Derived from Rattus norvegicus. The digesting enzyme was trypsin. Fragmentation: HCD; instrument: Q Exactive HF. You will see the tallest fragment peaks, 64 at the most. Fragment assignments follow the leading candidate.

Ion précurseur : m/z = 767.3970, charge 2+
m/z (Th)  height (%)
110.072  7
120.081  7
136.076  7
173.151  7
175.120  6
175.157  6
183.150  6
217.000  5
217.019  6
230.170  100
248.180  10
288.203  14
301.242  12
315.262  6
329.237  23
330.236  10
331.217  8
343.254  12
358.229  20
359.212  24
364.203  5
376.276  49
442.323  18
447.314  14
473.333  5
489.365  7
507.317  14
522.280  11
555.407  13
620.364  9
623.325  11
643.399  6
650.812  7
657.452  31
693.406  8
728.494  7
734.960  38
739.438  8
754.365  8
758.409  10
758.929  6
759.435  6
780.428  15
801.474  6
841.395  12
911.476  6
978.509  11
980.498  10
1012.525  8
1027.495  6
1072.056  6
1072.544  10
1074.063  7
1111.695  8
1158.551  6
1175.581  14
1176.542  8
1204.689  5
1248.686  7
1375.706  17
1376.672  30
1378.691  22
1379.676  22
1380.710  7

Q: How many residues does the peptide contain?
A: Peptide length = 8 residues.

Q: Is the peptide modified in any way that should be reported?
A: Yes, the peptide has a TMT 6/10/11-plex tag on the N-terminus and a TMT 6/10/11-plex tag on K8.

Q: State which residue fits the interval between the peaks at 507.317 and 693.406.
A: Here the gap is 186.089, a match for tryptophan (W) with its residue mass of 186.079.

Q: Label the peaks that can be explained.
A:
| m/z | ion |
|---|---|
| 376.276 | y_1 |
| 507.317 | y_2 |
| 693.406 | y_3 |
| 780.428 | y_4 |
| 911.476 | y_5 |
| 1012.525 | y_6 |
| 1175.581 | y_7 |
| 359.212 | b_1 |
| 522.280 | b_2 |
| 623.325 | b_3 |
| 754.365 | b_4 |
| 841.395 | b_5 |
| 1027.495 | b_6 |
| 1158.551 | y_7-17 |
| 331.217 | a_1 |
| 136.076 | imm(Y) |
| 230.170 | cleaved tag |

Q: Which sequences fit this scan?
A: [TMT6plex]-EYTMSWMK[TMT6plex]
Confidence in the match: almost certain, 99%
Alternatives: none in contention

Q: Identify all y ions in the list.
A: y1, y2, y3, y4, y5, y6 and y7.

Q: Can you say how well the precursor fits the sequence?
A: Taking 767.3959 as the calculated m/z, the error equals +1.4 ppm.

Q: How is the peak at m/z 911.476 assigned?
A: The ion observed at m/z 911.476 is y_5. It represents the last 5 residues (MSWMK), charge 1+.

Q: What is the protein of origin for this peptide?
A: NAD-dependent protein deacetylase sirtuin-2 (Sirt2, Q5RJQ4), residues 166 to 173.